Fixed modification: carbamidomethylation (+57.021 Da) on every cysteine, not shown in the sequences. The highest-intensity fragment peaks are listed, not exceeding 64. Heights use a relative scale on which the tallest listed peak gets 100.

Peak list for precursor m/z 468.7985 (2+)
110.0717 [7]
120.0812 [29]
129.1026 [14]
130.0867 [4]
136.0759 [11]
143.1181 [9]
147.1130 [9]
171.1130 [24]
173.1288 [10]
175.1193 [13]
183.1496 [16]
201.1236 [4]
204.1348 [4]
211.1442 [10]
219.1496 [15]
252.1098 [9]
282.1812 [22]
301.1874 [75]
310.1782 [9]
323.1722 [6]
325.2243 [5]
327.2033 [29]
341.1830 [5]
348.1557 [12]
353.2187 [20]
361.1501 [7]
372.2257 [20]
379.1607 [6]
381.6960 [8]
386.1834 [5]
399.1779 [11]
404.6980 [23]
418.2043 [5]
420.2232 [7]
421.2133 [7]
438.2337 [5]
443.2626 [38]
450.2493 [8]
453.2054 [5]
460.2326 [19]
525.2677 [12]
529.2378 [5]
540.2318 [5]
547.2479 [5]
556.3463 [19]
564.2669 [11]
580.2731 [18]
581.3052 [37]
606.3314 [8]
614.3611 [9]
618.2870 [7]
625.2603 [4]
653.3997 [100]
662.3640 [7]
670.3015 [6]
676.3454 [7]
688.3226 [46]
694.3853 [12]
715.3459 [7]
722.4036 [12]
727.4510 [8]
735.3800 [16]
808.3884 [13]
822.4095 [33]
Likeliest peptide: VALPIAAPGK 99%
Formula: C44H77N11O11
Monoisotopic mass: 935.5804 Da
Matched intensity: 41%
From protein: Uncharacterized protein (PPAR00522_LOCUS3661, A0A7S0Y986)
Residues: 79-88
Precursor neutral mass: 935.582 Da
Residues the ladder does not order: V1-A2
Annotation:
mz,ion
129.1026,y(1)-H2O
130.0867,y(1)-NH3
143.1181,a(2)
147.1130,y(1)
171.1130,b(2)
204.1348,y(2)
282.1812,int ALP
301.1874,y(3)
327.2033,y(7)^2
353.2187,int PIAA
372.2257,y(4)
443.2626,y(5)
556.3463,y(6)
653.3997,y(7)

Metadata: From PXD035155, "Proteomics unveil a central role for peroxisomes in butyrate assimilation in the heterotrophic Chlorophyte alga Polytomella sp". The sample derives from Polytomella sp. SAG 198.80. Experimental condition: strain: SAG 198.80; material: cells; medium: HAP medium with acetate (1 gC/L); time: exponential growth phase. Protein digestion was performed with trypsin. The instrument in this experiment was Q Exactive HF.